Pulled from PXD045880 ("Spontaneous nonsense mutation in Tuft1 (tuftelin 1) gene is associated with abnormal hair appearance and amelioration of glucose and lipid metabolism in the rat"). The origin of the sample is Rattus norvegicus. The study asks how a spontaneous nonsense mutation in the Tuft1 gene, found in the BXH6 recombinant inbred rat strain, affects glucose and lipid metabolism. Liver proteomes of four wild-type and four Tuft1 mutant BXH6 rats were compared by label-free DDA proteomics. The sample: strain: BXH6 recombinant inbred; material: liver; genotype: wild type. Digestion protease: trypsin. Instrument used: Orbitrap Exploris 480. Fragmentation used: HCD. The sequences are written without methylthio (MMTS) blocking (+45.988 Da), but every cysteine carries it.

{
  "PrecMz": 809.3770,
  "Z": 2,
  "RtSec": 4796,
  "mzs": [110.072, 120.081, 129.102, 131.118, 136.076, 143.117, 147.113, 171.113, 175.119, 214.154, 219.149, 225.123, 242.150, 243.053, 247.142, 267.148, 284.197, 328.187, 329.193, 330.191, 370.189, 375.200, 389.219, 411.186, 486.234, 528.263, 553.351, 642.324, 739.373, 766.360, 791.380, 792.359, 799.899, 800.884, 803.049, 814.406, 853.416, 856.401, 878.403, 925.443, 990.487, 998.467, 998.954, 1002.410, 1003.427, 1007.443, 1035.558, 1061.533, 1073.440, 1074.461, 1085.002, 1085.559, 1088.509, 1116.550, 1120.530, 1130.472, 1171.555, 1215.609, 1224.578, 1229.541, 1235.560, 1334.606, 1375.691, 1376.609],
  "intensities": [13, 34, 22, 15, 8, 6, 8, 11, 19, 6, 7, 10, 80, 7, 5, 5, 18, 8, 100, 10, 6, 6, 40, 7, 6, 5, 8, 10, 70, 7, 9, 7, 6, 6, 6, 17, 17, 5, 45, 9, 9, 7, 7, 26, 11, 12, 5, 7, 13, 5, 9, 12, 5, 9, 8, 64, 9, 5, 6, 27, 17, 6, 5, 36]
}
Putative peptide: IQFVGACNPPTDPGR - confident, 99%
Formula: C69H108N20O21S2
Precursor error: -2.8 ppm
Matched intensity: 58%
Bond coverage: 10 of 14
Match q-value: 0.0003
Fragment matches:
y3+	329.193
b2+	242.150
y7+	739.373
y11+	1130.472
b3+	389.219
y13+	1376.609
imm(F)	120.081
y12+	1229.541
y9+	1002.410
y1+	175.119
y8+	853.416
y10+	1073.440
y6+	642.324
b2-NH3+	225.123
int(PPTD)	411.186
int(FV-CO)	219.149
int(QFV)	375.200
y7++	370.189
a2+	214.154
int(FV)	247.142